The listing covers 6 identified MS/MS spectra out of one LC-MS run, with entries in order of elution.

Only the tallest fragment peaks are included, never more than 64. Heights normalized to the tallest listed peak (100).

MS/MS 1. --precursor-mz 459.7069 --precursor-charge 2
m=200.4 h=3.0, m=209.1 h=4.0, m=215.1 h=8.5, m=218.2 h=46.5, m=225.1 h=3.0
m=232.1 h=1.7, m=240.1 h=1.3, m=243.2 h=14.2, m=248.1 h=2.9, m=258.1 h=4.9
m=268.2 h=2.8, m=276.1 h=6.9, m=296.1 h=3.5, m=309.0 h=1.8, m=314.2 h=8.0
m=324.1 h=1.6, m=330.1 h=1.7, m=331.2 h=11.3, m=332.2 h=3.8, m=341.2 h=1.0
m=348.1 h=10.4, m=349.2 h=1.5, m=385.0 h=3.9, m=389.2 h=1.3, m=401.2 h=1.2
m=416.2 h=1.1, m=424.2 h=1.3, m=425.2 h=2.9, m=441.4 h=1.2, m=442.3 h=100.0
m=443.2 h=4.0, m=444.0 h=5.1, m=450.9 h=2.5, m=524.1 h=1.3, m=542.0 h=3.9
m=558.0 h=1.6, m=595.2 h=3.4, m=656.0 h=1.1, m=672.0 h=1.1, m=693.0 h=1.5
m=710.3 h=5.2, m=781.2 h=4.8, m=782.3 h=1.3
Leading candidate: HADAGYER, 0.90
Chemical formula: C38H55N13O14
Protein's organism: Bacillus subtilis
Observed mass: 917.399 Da
Ion assignments:
m=200.4 h=3.0 ?, m=209.1 h=4.0 b2+, m=215.1 h=8.5 ?, m=218.2 h=46.5 ?, m=225.1 h=3.0 ?
m=232.1 h=1.7 ?, m=240.1 h=1.3 ?, m=243.2 h=14.2 ?, m=248.1 h=2.9 ?, m=258.1 h=4.9 ?
m=268.2 h=2.8 ?, m=276.1 h=6.9 ?, m=296.1 h=3.5 a3+, m=309.0 h=1.8 ?, m=314.2 h=8.0 ?
m=324.1 h=1.6 ?, m=330.1 h=1.7 ?, m=331.2 h=11.3 ?, m=332.2 h=3.8 ?, m=341.2 h=1.0 ?
m=348.1 h=10.4 ?, m=349.2 h=1.5 ?, m=385.0 h=3.9 ?, m=389.2 h=1.3 ?, m=401.2 h=1.2 ?
m=416.2 h=1.1 ?, m=424.2 h=1.3 ?, m=425.2 h=2.9 ?, m=441.4 h=1.2 ?, m=442.3 h=100.0 ?
m=443.2 h=4.0 ?, m=444.0 h=5.1 ?, m=450.9 h=2.5 ?, m=524.1 h=1.3 ?, m=542.0 h=3.9 ?
m=558.0 h=1.6 ?, m=595.2 h=3.4 y5+, m=656.0 h=1.1 ?, m=672.0 h=1.1 ?, m=693.0 h=1.5 ?
m=710.3 h=5.2 y6+, m=781.2 h=4.8 y7+, m=782.3 h=1.3 y7+ isotope

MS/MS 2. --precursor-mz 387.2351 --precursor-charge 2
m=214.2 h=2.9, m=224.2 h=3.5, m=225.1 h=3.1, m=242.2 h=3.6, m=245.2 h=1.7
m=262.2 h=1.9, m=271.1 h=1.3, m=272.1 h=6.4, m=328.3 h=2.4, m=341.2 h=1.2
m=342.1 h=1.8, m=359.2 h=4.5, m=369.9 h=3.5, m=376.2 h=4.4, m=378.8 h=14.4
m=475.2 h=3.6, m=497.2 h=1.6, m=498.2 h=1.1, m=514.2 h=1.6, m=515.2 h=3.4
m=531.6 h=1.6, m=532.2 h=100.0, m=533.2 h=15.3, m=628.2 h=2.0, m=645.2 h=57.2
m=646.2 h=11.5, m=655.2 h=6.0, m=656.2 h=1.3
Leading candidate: KIGVNSR, 0.99
Chemical formula: C32H60N12O10
Protein's organism: Bacillus subtilis
Observed mass: 772.456 Da
Ion assignments:
m=214.2 h=2.9 a2+, m=224.2 h=3.5 b2-H2O+, m=225.1 h=3.1 ?, m=242.2 h=3.6 b2+, m=245.2 h=1.7 ?
m=262.2 h=1.9 y2+, m=271.1 h=1.3 ?, m=272.1 h=6.4 ?, m=328.3 h=2.4 ?, m=341.2 h=1.2 ?
m=342.1 h=1.8 ?, m=359.2 h=4.5 y3-NH3+, m=369.9 h=3.5 ?, m=376.2 h=4.4 y3+, m=378.8 h=14.4 ?
m=475.2 h=3.6 y4+, m=497.2 h=1.6 ?, m=498.2 h=1.1 ?, m=514.2 h=1.6 ?, m=515.2 h=3.4 y5-NH3+
m=531.6 h=1.6 ?, m=532.2 h=100.0 y5+, m=533.2 h=15.3 y5+ isotope, m=628.2 h=2.0 ?, m=645.2 h=57.2 y6+
m=646.2 h=11.5 y6+ isotope, m=655.2 h=6.0 ?, m=656.2 h=1.3 ?

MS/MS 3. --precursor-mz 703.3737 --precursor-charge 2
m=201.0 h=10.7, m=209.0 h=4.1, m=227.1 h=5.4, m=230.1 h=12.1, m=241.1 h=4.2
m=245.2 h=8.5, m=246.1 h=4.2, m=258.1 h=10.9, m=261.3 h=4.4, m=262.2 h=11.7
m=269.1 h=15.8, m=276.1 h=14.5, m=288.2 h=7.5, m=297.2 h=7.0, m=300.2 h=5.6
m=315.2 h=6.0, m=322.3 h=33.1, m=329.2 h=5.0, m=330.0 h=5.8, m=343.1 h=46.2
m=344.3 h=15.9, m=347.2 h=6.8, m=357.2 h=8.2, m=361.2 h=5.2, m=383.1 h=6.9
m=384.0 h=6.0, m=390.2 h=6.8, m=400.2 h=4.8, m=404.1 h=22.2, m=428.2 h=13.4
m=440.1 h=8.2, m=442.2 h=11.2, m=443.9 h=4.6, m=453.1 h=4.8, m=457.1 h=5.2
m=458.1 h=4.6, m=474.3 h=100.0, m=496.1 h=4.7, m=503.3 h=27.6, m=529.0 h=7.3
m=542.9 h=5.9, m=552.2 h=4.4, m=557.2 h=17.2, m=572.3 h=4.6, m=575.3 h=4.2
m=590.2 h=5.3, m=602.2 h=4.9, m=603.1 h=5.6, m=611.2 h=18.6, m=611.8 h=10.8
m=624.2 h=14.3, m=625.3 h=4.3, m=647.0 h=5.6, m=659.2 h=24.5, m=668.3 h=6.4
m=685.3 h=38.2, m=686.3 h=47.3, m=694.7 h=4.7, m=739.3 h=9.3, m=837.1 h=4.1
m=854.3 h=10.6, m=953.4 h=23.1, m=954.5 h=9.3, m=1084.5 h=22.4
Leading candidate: LAHMVDDKLHAR, 0.99
Chemical formula: C60H100N20O17S
Protein's organism: Bacillus subtilis
Observed mass: 1404.733 Da
Ion assignments:
m=201.0 h=10.7 ?, m=209.0 h=4.1 ?, m=227.1 h=5.4 ?, m=230.1 h=12.1 ?, m=241.1 h=4.2 ?
m=245.2 h=8.5 ?, m=246.1 h=4.2 ?, m=258.1 h=10.9 ?, m=261.3 h=4.4 ?, m=262.2 h=11.7 ?
m=269.1 h=15.8 ?, m=276.1 h=14.5 ?, m=288.2 h=7.5 ?, m=297.2 h=7.0 ?, m=300.2 h=5.6 ?
m=315.2 h=6.0 ?, m=322.3 h=33.1 b3+, m=329.2 h=5.0 ?, m=330.0 h=5.8 ?, m=343.1 h=46.2 ?
m=344.3 h=15.9 ?, m=347.2 h=6.8 ?, m=357.2 h=8.2 ?, m=361.2 h=5.2 ?, m=383.1 h=6.9 y3+
m=384.0 h=6.0 ?, m=390.2 h=6.8 ?, m=400.2 h=4.8 ?, m=404.1 h=22.2 ?, m=428.2 h=13.4 ?
m=440.1 h=8.2 ?, m=442.2 h=11.2 ?, m=443.9 h=4.6 ?, m=453.1 h=4.8 b4+, m=457.1 h=5.2 ?
m=458.1 h=4.6 ?, m=474.3 h=100.0 ?, m=496.1 h=4.7 y4+, m=503.3 h=27.6 ?, m=529.0 h=7.3 ?
m=542.9 h=5.9 y9++, m=552.2 h=4.4 b5+, m=557.2 h=17.2 ?, m=572.3 h=4.6 ?, m=575.3 h=4.2 ?
m=590.2 h=5.3 ?, m=602.2 h=4.9 ?, m=603.1 h=5.6 ?, m=611.2 h=18.6 y10++, m=611.8 h=10.8 ?
m=624.2 h=14.3 y5+, m=625.3 h=4.3 y5+ isotope, m=647.0 h=5.6 ?, m=659.2 h=24.5 ?, m=668.3 h=6.4 ?
m=685.3 h=38.2 ?, m=686.3 h=47.3 ?, m=694.7 h=4.7 ?, m=739.3 h=9.3 y6+, m=837.1 h=4.1 ?
m=854.3 h=10.6 y7+, m=953.4 h=23.1 y8+, m=954.5 h=9.3 y8+ isotope, m=1084.5 h=22.4 y9+

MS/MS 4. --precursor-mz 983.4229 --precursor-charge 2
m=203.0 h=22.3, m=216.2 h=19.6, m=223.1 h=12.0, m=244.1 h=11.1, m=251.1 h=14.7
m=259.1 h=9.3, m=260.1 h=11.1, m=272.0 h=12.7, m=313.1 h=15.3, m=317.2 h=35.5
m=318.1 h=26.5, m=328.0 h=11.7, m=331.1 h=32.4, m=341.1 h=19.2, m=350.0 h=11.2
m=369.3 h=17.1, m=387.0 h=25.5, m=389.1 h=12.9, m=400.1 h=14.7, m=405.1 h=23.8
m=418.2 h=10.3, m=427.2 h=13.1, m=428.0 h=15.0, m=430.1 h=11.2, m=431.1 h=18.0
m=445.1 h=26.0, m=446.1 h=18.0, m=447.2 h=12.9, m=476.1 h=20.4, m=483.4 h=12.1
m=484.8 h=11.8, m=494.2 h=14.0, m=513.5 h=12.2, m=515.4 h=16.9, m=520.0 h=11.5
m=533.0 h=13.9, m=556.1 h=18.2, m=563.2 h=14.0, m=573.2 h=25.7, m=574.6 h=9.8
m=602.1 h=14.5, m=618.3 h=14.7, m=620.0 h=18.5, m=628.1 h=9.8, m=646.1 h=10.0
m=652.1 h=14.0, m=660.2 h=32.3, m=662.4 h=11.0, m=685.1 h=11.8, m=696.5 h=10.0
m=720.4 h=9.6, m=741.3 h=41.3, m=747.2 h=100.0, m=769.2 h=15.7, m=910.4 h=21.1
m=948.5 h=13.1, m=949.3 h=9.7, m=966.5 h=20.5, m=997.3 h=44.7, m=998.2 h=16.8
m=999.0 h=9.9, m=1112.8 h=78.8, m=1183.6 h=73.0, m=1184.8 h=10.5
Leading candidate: SDSDAGSYADSYSSQQGIK, 0.99
Chemical formula: C80H120N22O36
Protein's organism: Bacillus subtilis
Observed mass: 1964.831 Da
Ion assignments:
m=203.0 h=22.3 b2+, m=216.2 h=19.6 ?, m=223.1 h=12.0 ?, m=244.1 h=11.1 ?, m=251.1 h=14.7 ?
m=259.1 h=9.3 ?, m=260.1 h=11.1 y2+, m=272.0 h=12.7 b3-H2O+, m=313.1 h=15.3 ?, m=317.2 h=35.5 y3+
m=318.1 h=26.5 ?, m=328.0 h=11.7 ?, m=331.1 h=32.4 ?, m=341.1 h=19.2 ?, m=350.0 h=11.2 ?
m=369.3 h=17.1 ?, m=387.0 h=25.5 b4-H2O+, m=389.1 h=12.9 ?, m=400.1 h=14.7 ?, m=405.1 h=23.8 b4+
m=418.2 h=10.3 ?, m=427.2 h=13.1 y4-H2O+, m=428.0 h=15.0 ?, m=430.1 h=11.2 ?, m=431.1 h=18.0 ?
m=445.1 h=26.0 y4+, m=446.1 h=18.0 ?, m=447.2 h=12.9 ?, m=476.1 h=20.4 b5+, m=483.4 h=12.1 ?
m=484.8 h=11.8 ?, m=494.2 h=14.0 ?, m=513.5 h=12.2 ?, m=515.4 h=16.9 ?, m=520.0 h=11.5 ?
m=533.0 h=13.9 b6+, m=556.1 h=18.2 ?, m=563.2 h=14.0 ?, m=573.2 h=25.7 y5+, m=574.6 h=9.8 ?
m=602.1 h=14.5 b7-H2O+, m=618.3 h=14.7 ?, m=620.0 h=18.5 b7+, m=628.1 h=9.8 ?, m=646.1 h=10.0 ?
m=652.1 h=14.0 ?, m=660.2 h=32.3 y6+, m=662.4 h=11.0 ?, m=685.1 h=11.8 ?, m=696.5 h=10.0 ?
m=720.4 h=9.6 ?, m=741.3 h=41.3 ?, m=747.2 h=100.0 y7+, m=769.2 h=15.7 ?, m=910.4 h=21.1 y8+
m=948.5 h=13.1 ?, m=949.3 h=9.7 ?, m=966.5 h=20.5 ?, m=997.3 h=44.7 y9+, m=998.2 h=16.8 y9+ isotope
m=999.0 h=9.9 ?, m=1112.8 h=78.8 y10+, m=1183.6 h=73.0 y11+, m=1184.8 h=10.5 ?

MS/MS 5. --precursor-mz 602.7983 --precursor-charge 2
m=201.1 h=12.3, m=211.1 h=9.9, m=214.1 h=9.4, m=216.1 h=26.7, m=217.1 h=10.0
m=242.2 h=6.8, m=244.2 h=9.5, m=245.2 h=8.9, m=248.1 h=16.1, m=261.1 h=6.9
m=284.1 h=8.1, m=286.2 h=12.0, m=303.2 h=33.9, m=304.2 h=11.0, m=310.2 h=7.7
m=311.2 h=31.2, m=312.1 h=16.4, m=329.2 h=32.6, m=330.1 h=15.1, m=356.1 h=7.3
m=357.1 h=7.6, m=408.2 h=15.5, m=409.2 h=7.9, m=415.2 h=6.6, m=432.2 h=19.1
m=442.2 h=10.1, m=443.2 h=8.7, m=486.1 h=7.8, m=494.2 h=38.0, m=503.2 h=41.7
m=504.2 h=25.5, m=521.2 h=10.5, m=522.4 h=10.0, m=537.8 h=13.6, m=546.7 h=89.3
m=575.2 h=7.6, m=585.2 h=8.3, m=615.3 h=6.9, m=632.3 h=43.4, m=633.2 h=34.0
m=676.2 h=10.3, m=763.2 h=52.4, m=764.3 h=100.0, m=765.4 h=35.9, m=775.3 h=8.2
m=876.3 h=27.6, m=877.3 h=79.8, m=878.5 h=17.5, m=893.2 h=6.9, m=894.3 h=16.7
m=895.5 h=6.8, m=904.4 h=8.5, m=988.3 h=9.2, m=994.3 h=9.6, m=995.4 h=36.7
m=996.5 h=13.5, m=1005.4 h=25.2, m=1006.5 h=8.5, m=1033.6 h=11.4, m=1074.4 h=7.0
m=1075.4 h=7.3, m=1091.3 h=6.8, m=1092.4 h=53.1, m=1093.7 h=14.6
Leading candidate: LPTENELC[Carbamidomethyl]TK, 0.95
Chemical formula: C50H85N13O19S
Protein's organism: Bacillus subtilis
Observed mass: 1203.582 Da
Ion assignments:
m=201.1 h=12.3 ?, m=211.1 h=9.9 b2+, m=214.1 h=9.4 ?, m=216.1 h=26.7 ?, m=217.1 h=10.0 ?
m=242.2 h=6.8 ?, m=244.2 h=9.5 ?, m=245.2 h=8.9 ?, m=248.1 h=16.1 y2+, m=261.1 h=6.9 ?
m=284.1 h=8.1 a3+, m=286.2 h=12.0 ?, m=303.2 h=33.9 ?, m=304.2 h=11.0 ?, m=310.2 h=7.7 ?
m=311.2 h=31.2 ?, m=312.1 h=16.4 ?, m=329.2 h=32.6 ?, m=330.1 h=15.1 ?, m=356.1 h=7.3 ?
m=357.1 h=7.6 ?, m=408.2 h=15.5 y3+, m=409.2 h=7.9 ?, m=415.2 h=6.6 ?, m=432.2 h=19.1 ?
m=442.2 h=10.1 ?, m=443.2 h=8.7 ?, m=486.1 h=7.8 ?, m=494.2 h=38.0 ?, m=503.2 h=41.7 ?
m=504.2 h=25.5 ?, m=521.2 h=10.5 y4+, m=522.4 h=10.0 ?, m=537.8 h=13.6 ?, m=546.7 h=89.3 y9++
m=575.2 h=7.6 ?, m=585.2 h=8.3 ?, m=615.3 h=6.9 ?, m=632.3 h=43.4 ?, m=633.2 h=34.0 ?
m=676.2 h=10.3 ?, m=763.2 h=52.4 ?, m=764.3 h=100.0 y6+, m=765.4 h=35.9 y6+ isotope, m=775.3 h=8.2 ?
m=876.3 h=27.6 y7-NH3+, m=877.3 h=79.8 ?, m=878.5 h=17.5 ?, m=893.2 h=6.9 y7+, m=894.3 h=16.7 ?
m=895.5 h=6.8 ?, m=904.4 h=8.5 ?, m=988.3 h=9.2 ?, m=994.3 h=9.6 y8+, m=995.4 h=36.7 ?
m=996.5 h=13.5 ?, m=1005.4 h=25.2 ?, m=1006.5 h=8.5 ?, m=1033.6 h=11.4 ?, m=1074.4 h=7.0 y9-NH3+
m=1075.4 h=7.3 ?, m=1091.3 h=6.8 y9+, m=1092.4 h=53.1 ?, m=1093.7 h=14.6 ?

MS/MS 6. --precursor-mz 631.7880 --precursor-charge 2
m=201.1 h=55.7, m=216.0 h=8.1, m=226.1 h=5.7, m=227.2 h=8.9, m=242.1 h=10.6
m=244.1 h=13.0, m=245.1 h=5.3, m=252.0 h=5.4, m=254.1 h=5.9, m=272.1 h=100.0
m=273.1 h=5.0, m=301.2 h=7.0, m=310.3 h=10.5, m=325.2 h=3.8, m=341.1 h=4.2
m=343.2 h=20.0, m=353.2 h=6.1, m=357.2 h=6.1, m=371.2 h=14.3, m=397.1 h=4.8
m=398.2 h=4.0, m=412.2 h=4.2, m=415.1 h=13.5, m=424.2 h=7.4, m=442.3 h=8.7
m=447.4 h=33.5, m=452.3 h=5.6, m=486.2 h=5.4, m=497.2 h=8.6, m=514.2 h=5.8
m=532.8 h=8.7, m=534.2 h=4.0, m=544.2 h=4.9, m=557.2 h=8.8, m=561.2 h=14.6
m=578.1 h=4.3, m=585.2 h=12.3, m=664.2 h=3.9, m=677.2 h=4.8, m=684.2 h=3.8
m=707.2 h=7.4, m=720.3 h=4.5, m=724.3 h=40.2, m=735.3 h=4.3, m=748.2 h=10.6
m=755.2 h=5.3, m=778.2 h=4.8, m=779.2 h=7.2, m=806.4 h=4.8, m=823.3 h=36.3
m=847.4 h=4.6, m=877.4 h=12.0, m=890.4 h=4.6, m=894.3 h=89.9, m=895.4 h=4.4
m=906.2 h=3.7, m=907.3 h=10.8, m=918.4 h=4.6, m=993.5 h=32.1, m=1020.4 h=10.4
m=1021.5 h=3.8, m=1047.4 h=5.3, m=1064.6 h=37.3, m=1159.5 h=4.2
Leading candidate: NELQDEMIDR, 0.90
Chemical formula: C50H83N15O21S
Protein's organism: Bacillus subtilis
Observed mass: 1261.561 Da
Ion assignments:
m=201.1 h=55.7 ?, m=216.0 h=8.1 a2+, m=226.1 h=5.7 b2-H2O+, m=227.2 h=8.9 b2-NH3+, m=242.1 h=10.6 ?
m=244.1 h=13.0 b2+, m=245.1 h=5.3 ?, m=252.0 h=5.4 ?, m=254.1 h=5.9 ?, m=272.1 h=100.0 y2-H2O+
m=273.1 h=5.0 ?, m=301.2 h=7.0 ?, m=310.3 h=10.5 ?, m=325.2 h=3.8 ?, m=341.1 h=4.2 ?
m=343.2 h=20.0 ?, m=353.2 h=6.1 ?, m=357.2 h=6.1 b3+, m=371.2 h=14.3 ?, m=397.1 h=4.8 ?
m=398.2 h=4.0 ?, m=412.2 h=4.2 ?, m=415.1 h=13.5 ?, m=424.2 h=7.4 ?, m=442.3 h=8.7 ?
m=447.4 h=33.5 ?, m=452.3 h=5.6 ?, m=486.2 h=5.4 ?, m=497.2 h=8.6 ?, m=514.2 h=5.8 ?
m=532.8 h=8.7 ?, m=534.2 h=4.0 y4+, m=544.2 h=4.9 ?, m=557.2 h=8.8 ?, m=561.2 h=14.6 ?
m=578.1 h=4.3 ?, m=585.2 h=12.3 ?, m=664.2 h=3.9 ?, m=677.2 h=4.8 ?, m=684.2 h=3.8 ?
m=707.2 h=7.4 ?, m=720.3 h=4.5 ?, m=724.3 h=40.2 ?, m=735.3 h=4.3 ?, m=748.2 h=10.6 ?
m=755.2 h=5.3 ?, m=778.2 h=4.8 y6+, m=779.2 h=7.2 ?, m=806.4 h=4.8 ?, m=823.3 h=36.3 ?
m=847.4 h=4.6 ?, m=877.4 h=12.0 ?, m=890.4 h=4.6 ?, m=894.3 h=89.9 ?, m=895.4 h=4.4 ?
m=906.2 h=3.7 ?, m=907.3 h=10.8 ?, m=918.4 h=4.6 ?, m=993.5 h=32.1 ?, m=1020.4 h=10.4 ?
m=1021.5 h=3.8 ?, m=1047.4 h=5.3 ?, m=1064.6 h=37.3 ?, m=1159.5 h=4.2 ?

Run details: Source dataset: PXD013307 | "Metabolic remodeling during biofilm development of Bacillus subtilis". The specimen is from Bacillus subtilis subsp. subtilis NCIB 3610 = ATCC 6051 = DSM 10. Sample details: strain: NCIB 3610; material: pellicle biofilm cells; time: 32 h. Peptides were generated by digestion with trypsin. Note that fragmentation was by HCD. MS2 resolution: low (0.5 m/z tolerance).